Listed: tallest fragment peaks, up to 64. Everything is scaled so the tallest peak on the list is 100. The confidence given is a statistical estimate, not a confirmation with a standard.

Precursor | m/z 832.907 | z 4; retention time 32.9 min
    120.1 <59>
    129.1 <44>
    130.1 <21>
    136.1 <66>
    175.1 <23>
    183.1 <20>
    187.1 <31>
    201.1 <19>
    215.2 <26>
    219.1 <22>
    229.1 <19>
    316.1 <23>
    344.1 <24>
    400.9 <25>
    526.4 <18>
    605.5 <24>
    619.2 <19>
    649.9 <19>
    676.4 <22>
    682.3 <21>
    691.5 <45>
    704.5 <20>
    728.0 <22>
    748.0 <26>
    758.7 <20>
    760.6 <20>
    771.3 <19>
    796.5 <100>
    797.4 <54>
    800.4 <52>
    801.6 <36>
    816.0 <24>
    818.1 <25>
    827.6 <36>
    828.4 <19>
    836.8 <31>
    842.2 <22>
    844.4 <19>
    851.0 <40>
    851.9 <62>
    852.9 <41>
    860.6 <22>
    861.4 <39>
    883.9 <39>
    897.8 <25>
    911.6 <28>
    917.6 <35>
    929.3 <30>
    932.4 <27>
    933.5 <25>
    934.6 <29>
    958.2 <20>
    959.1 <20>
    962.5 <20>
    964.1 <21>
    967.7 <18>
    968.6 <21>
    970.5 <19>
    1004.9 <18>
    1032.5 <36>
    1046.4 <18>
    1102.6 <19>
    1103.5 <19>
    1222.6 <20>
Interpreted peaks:
  175.1 y1 +R
  691.5 y13 2+
  748.0 y14 2+ +I
  796.5 y15 2+ +P
  917.6 y17 2+ +IE
  1032.5 y19 2+ +ET
  229.1 b2 +LD
  932.4 b8
  1102.6 b10 +LG
  959.1 y18-H2O 2+
  844.4 b7-NH3
  201.1 a2
  861.4 b7 or y16 2+
  120.1 Imm-F
  136.1 Imm-Y
Top hit: LDKFELDALGYETIEPIGGSHSN[Deamidated]ITSMFSR
Chance of being right: 0.65

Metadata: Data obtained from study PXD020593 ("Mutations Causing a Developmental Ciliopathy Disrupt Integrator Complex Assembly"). Organisms in this study: Drosophila melanogaster and Homo sapiens. Proteins were cut into peptides with trypsin. Instrument used: Orbitrap Fusion. Fragments were measured at unit resolution, so match them within 0.5 m/z.